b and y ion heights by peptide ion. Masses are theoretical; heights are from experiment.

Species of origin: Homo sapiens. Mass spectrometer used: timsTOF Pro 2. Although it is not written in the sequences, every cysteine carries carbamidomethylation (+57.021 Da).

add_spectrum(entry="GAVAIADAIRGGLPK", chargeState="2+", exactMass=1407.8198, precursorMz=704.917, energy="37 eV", MZ=np.array([228.13, 244.17, 299.17, 357.25, 412.26, 414.27, 471.29, 483.29, 598.32, 627.39, 669.36, 740.48, 782.44, 811.51, 926.54, 938.54, 997.58, 1052.58, 1110.66, 1165.67, 1181.70, 1280.77]), height=np.array([35.5, 27.2, 31.5, 12.3, 30.6, 15.1, 10.0, 23.2, 18.3, 19.2, 15.6, 29.8, 23.0, 10.6, 27.2, 17.5, 100.0, 10.9, 37.7, 53.6, 27.9, 8.0]), ion=["b(3)", "y(2)", "b(4)", "y(3)", "b(5)", "y(4)", "y(5)", "b(6)", "b(7)", "y(6)", "b(8)", "y(7)", "b(9)", "y(8)", "y(9)", "b(10)", "y(10)", "b(12)", "y(11)", "b(13)", "y(12)", "y(13)"])

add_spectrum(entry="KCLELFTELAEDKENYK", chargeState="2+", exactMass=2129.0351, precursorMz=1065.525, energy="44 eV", MZ=np.array([424.22, 644.34, 791.41, 796.38, 925.43, 1021.50, 1109.55]), height=np.array([88.4, 69.6, 78.3, 36.2, 81.2, 100.0, 79.7]), ion=["y(3)", "b(5)", "b(6)", "y(6)", "y(7)", "b(8)", "y(9)"])

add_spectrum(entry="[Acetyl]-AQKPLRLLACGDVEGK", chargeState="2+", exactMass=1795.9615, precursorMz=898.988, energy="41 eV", MZ=np.array([604.29, 764.32, 835.36, 1033.65, 1061.53, 1365.73, 1427.77, 1464.80]), height=np.array([100.0, 97.7, 54.6, 94.2, 12.8, 29.1, 30.2, 60.4]), ion=["y(6)", "y(7)", "y(8)", "b(9)", "y(10)", "b(12)", "y(13)", "b(13)"])